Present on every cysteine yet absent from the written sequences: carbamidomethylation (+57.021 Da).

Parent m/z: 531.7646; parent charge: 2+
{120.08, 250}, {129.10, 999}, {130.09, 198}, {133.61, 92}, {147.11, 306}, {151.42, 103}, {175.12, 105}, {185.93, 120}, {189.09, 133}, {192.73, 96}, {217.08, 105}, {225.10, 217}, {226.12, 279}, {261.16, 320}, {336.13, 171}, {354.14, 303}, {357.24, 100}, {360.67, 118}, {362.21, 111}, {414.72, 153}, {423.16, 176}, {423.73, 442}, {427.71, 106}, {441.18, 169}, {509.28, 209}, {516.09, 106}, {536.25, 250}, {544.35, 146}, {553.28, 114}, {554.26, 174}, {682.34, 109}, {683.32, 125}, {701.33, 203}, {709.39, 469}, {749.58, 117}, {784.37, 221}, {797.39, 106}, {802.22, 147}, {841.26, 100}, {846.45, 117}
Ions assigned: 147.11: y1; 261.16: y2; 362.21: y3; 509.28: y4; 709.39: y6; 846.45: y7; 423.73: y7(2+); 217.08: b2; 354.14: b3; 441.18: b4; 554.26: b5; 701.33: b6; 129.10: y1-18; 130.09: y1-17; 414.72: y7-18(2+); 336.13: b3-18; 423.16: b4-18; 536.25: b5-18; 683.32: b6-18; 784.37: b7-18; 189.09: a2; 225.10: int. HS; 120.08: imm(F)
Sequence: TDHSLFTNK
Probability correct: 0.99
Elemental formula: C46H71N13O16
Mass error: +0.4 ppm
Bonds covered: 7 of 8
Measured neutral mass: 1061.515 Da
Stretches of unproven order: T1-D2

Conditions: enzyme=trypsin. MS2 spectra: HCD, acquired on Orbitrap Exploris 480.